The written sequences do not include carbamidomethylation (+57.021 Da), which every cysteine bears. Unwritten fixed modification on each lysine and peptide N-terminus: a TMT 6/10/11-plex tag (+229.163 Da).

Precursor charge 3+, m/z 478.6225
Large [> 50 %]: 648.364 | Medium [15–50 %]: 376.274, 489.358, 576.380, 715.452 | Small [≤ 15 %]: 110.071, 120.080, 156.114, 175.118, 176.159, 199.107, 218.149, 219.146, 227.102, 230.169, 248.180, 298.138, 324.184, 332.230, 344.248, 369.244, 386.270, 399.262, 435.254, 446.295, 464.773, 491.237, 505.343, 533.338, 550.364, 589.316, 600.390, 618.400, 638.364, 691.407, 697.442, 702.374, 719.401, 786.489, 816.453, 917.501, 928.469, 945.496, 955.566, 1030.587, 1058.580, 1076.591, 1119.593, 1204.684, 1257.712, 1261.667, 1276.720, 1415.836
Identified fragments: y1 +K 376.274, y2 +I 489.358, y3 +E 618.400, y4 +P 715.452, y5 +A 786.489, b1 +R 386.270, b2 +F 533.338, b3 +D 648.364, b4 +A 719.401, b5 +P 816.453, b6 +E 945.496, b7 +I 1058.580, y3-H2O 600.390, y4-H2O 697.442, b4-NH3 702.374, b6-NH3 928.469, a2 505.343, a4 691.407, a6 917.501, a7 1030.587, internal PE-CO 199.107, internal PE 227.102, internal APE 298.138, imm(F) 120.080, tag ion 230.169
Interpretation: RFDAPEIK
Match confidence: 0.99
Modifications: only the fixed ones | Chemical formula: C60[13C]8H110N14[15N]2O17 | Calculated monoisotopic mass: 1432.8444 Da | Error: +0.9 ppm | Matched intensity: 72% | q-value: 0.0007 | Protein match: Stress-70 protein, mitochondrial (NEMVEDRAFT_v1g86017, A7RLN7) | Organism: Nematostella vectensis | Measured neutral mass: 1432.846 Da

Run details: This one is from Nematostella vectensis. Sample details: material: decellularized mesoglea (extracellular matrix). The proteins were cleaved with trypsin. The peptides were measured on Q Exactive.